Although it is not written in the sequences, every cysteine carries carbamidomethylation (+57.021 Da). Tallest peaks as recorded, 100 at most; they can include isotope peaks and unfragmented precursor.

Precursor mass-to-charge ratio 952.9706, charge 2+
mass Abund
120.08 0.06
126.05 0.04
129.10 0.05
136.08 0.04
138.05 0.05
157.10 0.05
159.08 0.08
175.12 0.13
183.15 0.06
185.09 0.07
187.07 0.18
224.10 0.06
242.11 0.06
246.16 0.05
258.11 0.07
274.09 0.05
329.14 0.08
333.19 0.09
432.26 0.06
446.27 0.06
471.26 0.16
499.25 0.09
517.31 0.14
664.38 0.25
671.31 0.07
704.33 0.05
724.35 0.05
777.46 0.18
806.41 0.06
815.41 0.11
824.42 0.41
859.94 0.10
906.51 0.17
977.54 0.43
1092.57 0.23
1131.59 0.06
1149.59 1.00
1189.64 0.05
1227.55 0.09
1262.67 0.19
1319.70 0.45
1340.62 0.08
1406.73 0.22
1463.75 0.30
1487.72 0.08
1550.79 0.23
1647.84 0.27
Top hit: DAAPSGSGLGDAEIFALSAR, probability 99%
Modified residues: none | Calculated monoisotopic mass: 1903.9276 Da | Explained intensity: 85% | Cleavages seen: 18 of 19 | Organism: Toxoplasma gondii
Peaks accounted for: 1149.59 y11; 1319.70 y13; 977.54 y9; 824.42 y17++; 1463.75 y15; 1647.84 y17; 664.38 y6; 1550.79 y16; 1092.57 y10; 1406.73 y14; 1262.67 y12; 187.07 b2; 777.46 y7; 906.51 y8; 517.31 y5; 175.12 y1; 815.41 y17-H2O++; 859.94 y18++; 333.19 y3; 499.25 int. PSGSGL; 329.14 int. PSGS; 159.08 a2; 185.09 int. PS; 258.11 b3; 446.27 y4; 224.10 int. PSG-H2O; 120.08 F immonium; 242.11 int. PSG; 1131.59 y11-H2O; 157.10 int. PS-CO; 246.16 y2

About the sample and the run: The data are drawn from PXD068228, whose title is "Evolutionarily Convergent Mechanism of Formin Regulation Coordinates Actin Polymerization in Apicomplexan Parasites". Sampled organism(s): Toxoplasma gondii ME49. Sample details: strain: ME49; extract: in-gel tryptic digest. Cleavage enzyme: trypsin. The mass spectrometer used for acquisition was Orbitrap Eclipse.